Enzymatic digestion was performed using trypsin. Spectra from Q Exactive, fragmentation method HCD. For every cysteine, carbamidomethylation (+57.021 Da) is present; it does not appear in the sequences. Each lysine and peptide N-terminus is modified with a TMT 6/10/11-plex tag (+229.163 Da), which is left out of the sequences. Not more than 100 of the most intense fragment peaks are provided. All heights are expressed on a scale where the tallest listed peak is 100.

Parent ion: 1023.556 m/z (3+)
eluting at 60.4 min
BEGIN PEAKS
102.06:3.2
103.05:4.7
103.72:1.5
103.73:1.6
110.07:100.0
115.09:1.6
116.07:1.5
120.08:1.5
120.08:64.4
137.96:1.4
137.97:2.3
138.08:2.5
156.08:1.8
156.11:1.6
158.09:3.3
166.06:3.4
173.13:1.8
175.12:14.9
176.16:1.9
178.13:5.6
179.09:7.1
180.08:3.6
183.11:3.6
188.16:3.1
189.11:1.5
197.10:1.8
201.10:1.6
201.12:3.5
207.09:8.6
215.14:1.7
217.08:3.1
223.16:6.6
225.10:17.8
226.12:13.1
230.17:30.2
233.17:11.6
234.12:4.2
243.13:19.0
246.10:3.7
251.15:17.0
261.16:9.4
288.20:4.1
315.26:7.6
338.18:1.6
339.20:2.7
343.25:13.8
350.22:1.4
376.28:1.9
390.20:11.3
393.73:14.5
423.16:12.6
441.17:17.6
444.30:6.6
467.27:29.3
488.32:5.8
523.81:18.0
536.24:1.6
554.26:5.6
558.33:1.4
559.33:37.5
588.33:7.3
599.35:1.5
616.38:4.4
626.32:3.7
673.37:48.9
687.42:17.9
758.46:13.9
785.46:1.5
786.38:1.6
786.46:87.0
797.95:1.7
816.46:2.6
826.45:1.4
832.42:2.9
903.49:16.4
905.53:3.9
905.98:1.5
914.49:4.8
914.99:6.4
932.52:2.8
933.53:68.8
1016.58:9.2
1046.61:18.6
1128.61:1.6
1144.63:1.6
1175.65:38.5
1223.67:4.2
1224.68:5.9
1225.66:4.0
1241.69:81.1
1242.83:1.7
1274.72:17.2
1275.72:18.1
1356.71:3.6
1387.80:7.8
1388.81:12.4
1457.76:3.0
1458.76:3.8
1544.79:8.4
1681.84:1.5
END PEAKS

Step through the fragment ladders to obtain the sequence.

The neutral mass is 3067.646 Da for the 3+ precursor at m/z 1023.556.

Stepping through the y ions from the C-terminus, beginning from water plus a proton (19.018):
y1 175.12: +156.10 = R
y2 288.20: +113.08 = L/I
y4 488.32: +200.12 = a gap that could be L/I + S, or T + V
y5 616.38: +128.06 = Q
y6 687.42: +71.04 = A
y7 816.46: +129.04 = E
y8 903.49: +87.03 = S
y9 1016.58: +113.09 = L/I
y10 1144.63: +128.05 = Q
y11 1241.69: +97.06 = P
y12 1356.71: +115.02 = D
y13 1457.76: +101.05 = T
y14 1544.79: +87.03 = S
y15 1681.84: +137.05 = H
Step from the final y ion to the whole peptide (MH+): 1386.81 = a gap that this step does not resolve

b ladder, read from the N-terminal end, beginning with a proton (1.007):
b1 343.25: +342.24 = L/I with the terminal +229.16
b2 444.30: +101.05 = T
b3 559.33: +115.03 = D
b4 673.37: +114.04 = N
b5 786.46: +113.09 = L/I
b6 933.53: +147.07 = F
b7 1046.61: +113.08 = L/I
b8 1175.65: +129.04 = E
b9 1274.72: +99.07 = V
b10 1387.80: +113.08 = L/I

So far the sequence reads LTDNLFLEVLHSTDPQLSEAQ<200.12>LR, with masses in place of the unread parts. Leu and Ile weigh the same, so both are written L.

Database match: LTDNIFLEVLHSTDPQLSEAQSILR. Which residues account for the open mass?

Gap 200.12 -> SI (200.116)
The whole peptide comes to 3067.639 Da, against 3067.646 measured.

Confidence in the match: 99%
Peak assignments:
| m/z | ion |
|---|---|
| 110.07 | H immonium |
| 786.46 | b5+ |
| 1241.69 | y11+ |
| 933.53 | b6+ |
| 120.08 | F immonium |
| 673.37 | b4+ |
| 1175.65 | b8+ |
| 559.33 | b3+ |
| 230.17 | intact tag |
| 243.13 | internal LE |
| 1046.61 | b7+ |
| 1275.72 | b9+ isotope |
| 687.42 | y6+ |
| 225.10 | internal HS |
| 441.17 | internal HSTD |
| 1274.72 | b9+ |
| 251.15 | internal LH |
| 903.49 | y8+ |
| 175.12 | y1+ |
| 758.46 | a5+ |
| 343.25 | b1+ |
| 226.12 | internal PQ |
| 1388.81 | b10+ isotope |
| 233.17 | internal IF-CO |
| 390.20 | internal FLE |
| 261.16 | internal IF |
| 1016.58 | y9+ |
| 207.09 | internal HS-H2O |
| 1544.79 | y14+ |
| 1387.80 | b10+ |
| 315.26 | a1+ |
| 444.30 | b2+ |
| 223.16 | internal LH-CO |
| 914.99 | b14++ isotope |
| 1224.68 | y11-H2O+ isotope |
| 488.32 | y4+ |
| 914.49 | b14++ |
| 616.38 | y5+ |
| 1223.67 | y11-H2O+ |
| 288.20 | y2+ |
| 905.53 | a6+ |
| 1458.76 | y13+ isotope |
| 626.32 | internal PQLSEA |
| 183.11 | internal LS-H2O |
| 1356.71 | y12+ |
| 201.12 | internal LS |
| 158.09 | y1-NH3+ |
| 102.06 | E immonium |
| 217.08 | internal TD |
| 1457.76 | y13+ |
| 832.42 | y15-H2O++ |
| 339.20 | internal PQL |
| 816.46 | y7+ |
| 197.10 | internal HS-CO |
| 173.13 | internal LS-CO |
| 215.14 | internal LE-CO |
| 1144.63 | y10+ |
| 338.18 | internal LHS |
| 905.98 | b14-NH3++ |
| 599.35 | y5-NH3+ |
| 1681.84 | y15+ |
| 350.22 | internal VLH |